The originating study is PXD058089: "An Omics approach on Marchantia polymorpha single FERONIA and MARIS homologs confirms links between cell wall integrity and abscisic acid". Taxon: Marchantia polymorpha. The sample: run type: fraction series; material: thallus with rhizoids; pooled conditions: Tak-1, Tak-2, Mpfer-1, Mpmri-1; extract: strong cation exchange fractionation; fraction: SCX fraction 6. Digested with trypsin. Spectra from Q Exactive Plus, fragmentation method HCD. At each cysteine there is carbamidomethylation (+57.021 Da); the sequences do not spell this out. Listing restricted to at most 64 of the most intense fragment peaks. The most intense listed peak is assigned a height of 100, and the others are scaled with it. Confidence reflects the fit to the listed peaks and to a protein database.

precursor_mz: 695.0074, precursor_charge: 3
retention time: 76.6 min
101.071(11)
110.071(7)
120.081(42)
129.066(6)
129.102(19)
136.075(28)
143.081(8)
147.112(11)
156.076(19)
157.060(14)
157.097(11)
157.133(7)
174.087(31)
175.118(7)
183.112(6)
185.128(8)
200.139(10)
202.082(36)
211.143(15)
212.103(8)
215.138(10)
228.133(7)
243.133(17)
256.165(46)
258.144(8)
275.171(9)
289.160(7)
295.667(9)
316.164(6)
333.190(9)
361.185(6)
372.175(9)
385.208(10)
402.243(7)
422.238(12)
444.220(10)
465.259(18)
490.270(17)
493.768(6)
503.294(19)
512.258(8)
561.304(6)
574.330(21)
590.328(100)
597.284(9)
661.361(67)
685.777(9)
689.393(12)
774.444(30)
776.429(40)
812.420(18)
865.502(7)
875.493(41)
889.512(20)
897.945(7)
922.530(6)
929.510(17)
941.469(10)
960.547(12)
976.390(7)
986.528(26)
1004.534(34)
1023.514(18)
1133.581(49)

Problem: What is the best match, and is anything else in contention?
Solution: NSSGDGDKSQFALSVPAFQK - 99%

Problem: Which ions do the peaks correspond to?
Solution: 147.112 y1, 275.171 y2, 422.238 y3, 590.328 y5, 295.667 y5^2, 689.393 y6, 776.429 y7, 889.512 y8, 960.547 y9, 897.945 y17^2, 941.469 y18^2, 202.082 b2, 976.390 b10, 129.102 y1-H2O, 258.144 y2-NH3, 174.087 a2, 316.164 internal PAF, 444.220 internal PAFQ, 101.071 imm(Q), 120.081 imm(F)
Further peaks fit a co-eluting peptide: AAIEETLSATLNR, 2+, precursor 694.87. Ions: 143.081 b2, 175.118 y1, 256.165 b3, 289.160 y2, 385.208 b4, 402.243 y3, 503.294 y4, 574.330 y5, 661.361 y6, 774.444 y7, 875.493 y8, 1004.534 y9, 1133.581 y10